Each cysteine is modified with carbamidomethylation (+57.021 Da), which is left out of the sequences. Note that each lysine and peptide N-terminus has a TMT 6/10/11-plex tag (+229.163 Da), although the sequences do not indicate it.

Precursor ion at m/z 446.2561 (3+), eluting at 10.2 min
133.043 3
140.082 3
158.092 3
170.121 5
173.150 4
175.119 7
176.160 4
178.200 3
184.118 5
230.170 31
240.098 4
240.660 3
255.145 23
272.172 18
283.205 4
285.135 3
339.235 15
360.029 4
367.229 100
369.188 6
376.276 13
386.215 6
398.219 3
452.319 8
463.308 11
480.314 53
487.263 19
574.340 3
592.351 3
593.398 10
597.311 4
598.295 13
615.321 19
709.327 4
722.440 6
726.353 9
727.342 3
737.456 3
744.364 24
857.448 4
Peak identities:
175.119 → y1+
272.172 → y2+
386.215 → y3+
487.263 → y4+
615.321 → y5+
744.364 → y6+
857.448 → y7+
367.229 → b1+
184.118 → b1++
480.314 → b2+
240.660 → b2++
593.398 → b3+
722.440 → b4+
158.092 → y1-NH3+
255.145 → y2-NH3+
369.188 → y3-NH3+
597.311 → y5-H2O+
598.295 → y5-NH3+
726.353 → y6-H2O+
727.342 → y6-NH3+
339.235 → a1+
452.319 → a2+
230.170 → whole tag
Proposed sequence: HLLEQTNPR
Chance of being right: 99%
Runners-up: none
Modified residues: only the fixed ones | Error: +0.2 ppm | Matched intensity: 83% | Cleavages seen: 8 of 8 | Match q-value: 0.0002 | Precursor neutral mass: 1335.746 Da | Residues the ladder does not order: none

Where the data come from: The sample derives from Mus musculus. Sample details: run type: fraction series; material: liver; genotype: Hlcs floxed; time: 24 h fasted; tmt mix: eGFP-injected control and iCre-injected Hlcs liver knockout; fraction: 1. Enzymatic digestion was performed using trypsin. Instrument: Orbitrap Fusion Lumos, HCD.